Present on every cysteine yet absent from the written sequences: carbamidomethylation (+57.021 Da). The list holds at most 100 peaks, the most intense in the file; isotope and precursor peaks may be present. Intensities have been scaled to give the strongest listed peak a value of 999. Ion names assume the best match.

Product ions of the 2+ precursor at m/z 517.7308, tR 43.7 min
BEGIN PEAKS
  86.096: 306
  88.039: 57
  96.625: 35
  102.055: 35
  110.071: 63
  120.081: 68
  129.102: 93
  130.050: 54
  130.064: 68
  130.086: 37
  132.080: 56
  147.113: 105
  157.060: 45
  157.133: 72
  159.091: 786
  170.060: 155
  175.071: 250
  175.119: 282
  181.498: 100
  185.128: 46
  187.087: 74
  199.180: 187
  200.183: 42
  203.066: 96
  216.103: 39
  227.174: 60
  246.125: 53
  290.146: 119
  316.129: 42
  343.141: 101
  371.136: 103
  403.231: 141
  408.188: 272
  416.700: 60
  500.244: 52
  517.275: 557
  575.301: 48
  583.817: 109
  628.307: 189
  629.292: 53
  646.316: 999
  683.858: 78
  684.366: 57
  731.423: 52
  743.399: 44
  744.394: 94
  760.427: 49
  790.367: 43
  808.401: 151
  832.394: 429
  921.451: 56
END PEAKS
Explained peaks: y1 175.119 | y2 290.146 | y3 403.231 | y5 646.316 | y6 832.394 | y6++ 416.700 | b2 203.066 | y4-NH3 500.244 | y5-H2O 628.307 | y5-NH3 629.292 | y6-NH3++ 408.188 | b3-H2O 371.136 | a1 88.039 | a2 175.071 | int WE 316.129 | immonium L/I 86.096 | immonium E 102.055 | immonium W 159.091
Sequences that fit: {"DSWENLDR": "confident"}
Calculated mass: 1033.4465 Da
Intensity explained: 60%
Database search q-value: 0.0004
Species: Toxoplasma gondii
Observed mass: 1033.447 Da
Order not shown by the fragments: D1-S2, E4-N5

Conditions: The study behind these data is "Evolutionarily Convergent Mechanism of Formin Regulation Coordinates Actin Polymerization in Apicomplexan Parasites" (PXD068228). The specimen is from Toxoplasma gondii ME49. Enzyme used for proteolysis: trypsin. The spectra were recorded on Orbitrap Eclipse.